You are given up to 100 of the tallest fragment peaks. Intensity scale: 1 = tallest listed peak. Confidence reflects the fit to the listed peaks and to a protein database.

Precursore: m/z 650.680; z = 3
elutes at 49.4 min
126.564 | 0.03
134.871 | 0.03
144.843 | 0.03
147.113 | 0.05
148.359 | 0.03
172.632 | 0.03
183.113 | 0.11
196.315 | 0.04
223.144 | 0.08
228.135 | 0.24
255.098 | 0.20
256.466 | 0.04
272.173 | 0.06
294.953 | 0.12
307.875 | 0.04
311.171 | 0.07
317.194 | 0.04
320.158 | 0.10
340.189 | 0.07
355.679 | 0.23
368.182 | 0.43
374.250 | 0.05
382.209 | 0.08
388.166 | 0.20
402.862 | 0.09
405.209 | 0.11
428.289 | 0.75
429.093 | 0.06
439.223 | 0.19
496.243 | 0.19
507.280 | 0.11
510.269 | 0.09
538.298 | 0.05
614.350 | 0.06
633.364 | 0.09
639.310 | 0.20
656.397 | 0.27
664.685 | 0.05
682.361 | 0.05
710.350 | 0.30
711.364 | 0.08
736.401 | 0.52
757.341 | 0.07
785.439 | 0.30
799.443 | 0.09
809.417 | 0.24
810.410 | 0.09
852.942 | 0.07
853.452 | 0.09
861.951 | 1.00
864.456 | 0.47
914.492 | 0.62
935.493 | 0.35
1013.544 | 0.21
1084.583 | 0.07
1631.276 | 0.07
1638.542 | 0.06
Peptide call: GAVPAAAAQEAVEEDIPIAK
Certainty: good, 90%
Calculated mass: 1949.0106 Da
Share of listed intensity explained: 43%
Backbone bonds with an ion: 9 of 19
Source protein: Large ribosomal subunit protein bL12m (MRPL12, P52815)
Organism: Homo sapiens
Fragment ions: y1 147.113; b3 228.135; internal PAAA 311.171; internal PAAAA 382.209; y4 428.289; y9++ 507.280; internal PAAAAQ 510.269; b7 538.298; y6 656.397; y7 785.439; y17-H2O++ 852.942; y17-NH3++ 853.452; y17++ 861.951; y8 914.492; y9 1013.544; y10 1084.583

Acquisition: The sample was prepared from Homo sapiens. Method used for fragmentation: HCD.